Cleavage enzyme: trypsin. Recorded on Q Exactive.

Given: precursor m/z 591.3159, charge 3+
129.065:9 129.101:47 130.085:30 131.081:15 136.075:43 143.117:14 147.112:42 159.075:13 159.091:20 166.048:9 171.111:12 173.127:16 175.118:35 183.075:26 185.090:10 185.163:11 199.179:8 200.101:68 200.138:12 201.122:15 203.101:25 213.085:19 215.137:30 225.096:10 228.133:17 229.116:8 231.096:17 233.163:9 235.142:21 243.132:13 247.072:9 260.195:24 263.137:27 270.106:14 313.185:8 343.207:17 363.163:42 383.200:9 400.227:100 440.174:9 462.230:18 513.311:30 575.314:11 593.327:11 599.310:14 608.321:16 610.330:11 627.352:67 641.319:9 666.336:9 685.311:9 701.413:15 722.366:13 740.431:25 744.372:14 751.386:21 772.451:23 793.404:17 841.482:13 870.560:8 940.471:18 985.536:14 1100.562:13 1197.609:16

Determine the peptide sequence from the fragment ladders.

The precursor's neutral mass is 1770.926 Da, given m/z 591.3159 and charge 3+.

y-ion ladder, read starting at the C-terminus, from H2O plus a proton (19.018):
y1 175.118: +156.100 = R
y3 343.207: +168.089 = a gap, perhaps A + P
y4 400.227: +57.020 = G
y5 513.311: +113.084 = L/I
y6 627.352: +114.041 = N
y7 740.431: +113.079 = L/I
y8 841.482: +101.051 = T
y10 985.536: +144.054 = a gap, perhaps G + S
y11 1100.562: +115.026 = D
y12 1197.609: +97.047 = P
Gap between the last y ion and the whole peptide (MH+): 574.32 = an unassigned stretch

b ions, from the N-terminus, starting at a proton (1.007):
b2 200.101: +199.094 = a gap, perhaps A + Q
b3 363.163: +163.062 = Y
b4 462.230: +99.067 = V
b5 575.314: +113.084 = L/I

These singly charged ions give only part of the sequence: [199.094 Da]YVLPD[144.054 Da]TLNLG[168.089 Da]R. Any L could be I.

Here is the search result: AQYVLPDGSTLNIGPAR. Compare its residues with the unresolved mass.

AQ accounts for the 199.094 gap (calc. 199.096).
GS accounts for the 144.054 gap (calc. 144.053).
PA accounts for the 168.089 gap (calc. 168.090).
The whole peptide comes to 1770.926 Da, against 1770.926 measured.

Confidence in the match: 99%
Fragment ions: [(136.075, "immonium Y"), (143.117, "int IG-28"), (171.111, "int IG"), (175.118, "y1"), (183.075, "b2-17"), (185.090, "int PD-28"), (200.101, "b2"), (200.138, "int LN-28"), (213.085, "int PD"), (215.137, "int TL"), (228.133, "int LN"), (235.142, "int YV-28"), (263.137, "int YV"), (270.106, "int PDG"), (343.207, "y3"), (363.163, "b3"), (383.200, "y4-17"), (400.227, "y4"), (462.230, "b4"), (513.311, "y5"), (575.314, "b5"), (599.310, "y12(2+)"), (610.330, "y6-17"), (627.352, "y6"), (740.431, "y7"), (841.482, "y8"), (985.536, "y10"), (1100.562, "y11"), (1197.609, "y12")]